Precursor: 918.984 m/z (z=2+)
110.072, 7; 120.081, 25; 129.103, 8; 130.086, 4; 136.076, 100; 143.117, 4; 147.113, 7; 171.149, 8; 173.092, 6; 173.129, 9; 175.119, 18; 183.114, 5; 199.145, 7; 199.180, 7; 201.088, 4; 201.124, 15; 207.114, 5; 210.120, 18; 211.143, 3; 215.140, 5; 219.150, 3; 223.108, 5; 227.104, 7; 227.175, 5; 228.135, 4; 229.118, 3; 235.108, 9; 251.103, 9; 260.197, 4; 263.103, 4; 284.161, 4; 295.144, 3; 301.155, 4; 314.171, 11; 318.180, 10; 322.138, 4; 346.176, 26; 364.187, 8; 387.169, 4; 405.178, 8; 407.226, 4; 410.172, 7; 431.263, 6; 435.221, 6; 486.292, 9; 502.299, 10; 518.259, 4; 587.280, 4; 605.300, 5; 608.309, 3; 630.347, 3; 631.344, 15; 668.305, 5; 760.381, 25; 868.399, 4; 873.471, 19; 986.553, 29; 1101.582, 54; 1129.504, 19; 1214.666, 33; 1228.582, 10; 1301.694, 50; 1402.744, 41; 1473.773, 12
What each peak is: 136.08 [immonium Y], 173.09 [int AT], 173.13 [a2], 175.12 [y1], 183.11 [b2-H2O], 199.18 [int LL-CO], 201.09 [int EA], 201.12 [b2], 207.11 [int YA-CO], 223.11 [int SY-CO], 227.18 [int LL], 229.12 [int LD], 235.11 [int YA], 251.10 [int SY], 301.16 [y2-NH3], 314.17 [int EAI], 318.18 [y2], 322.14 [int SYA], 346.18 [b3-H2O], 364.19 [b3], 407.23 [a4], 431.26 [y3], 435.22 [b4], 502.30 [y4], 518.26 [b5-H2O], 605.30 [b6-H2O], 631.34 [y5], 760.38 [y6], 873.47 [y7], 986.55 [y8], 1101.58 [y9], 1214.67 [y10], 1301.69 [y11], 1402.74 [y12], 1473.77 [y13]
Call: LSYATSLDLLEEAIE(me)R
Estimated confidence: 0.90
Cleavages seen: 14 of 15 | Protein match: Aspartate aminotransferase (aspB, P53001) | Protein positions: 369-384 | Organism: Bacillus subtilis | Residues whose order the peaks leave open: L1-S2

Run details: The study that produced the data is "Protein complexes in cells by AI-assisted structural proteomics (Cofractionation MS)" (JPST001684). Origin (species): Bacillus subtilis subsp. subtilis str. 168. Peptides were generated by digestion with trypsin. Which instrument? Q Exactive.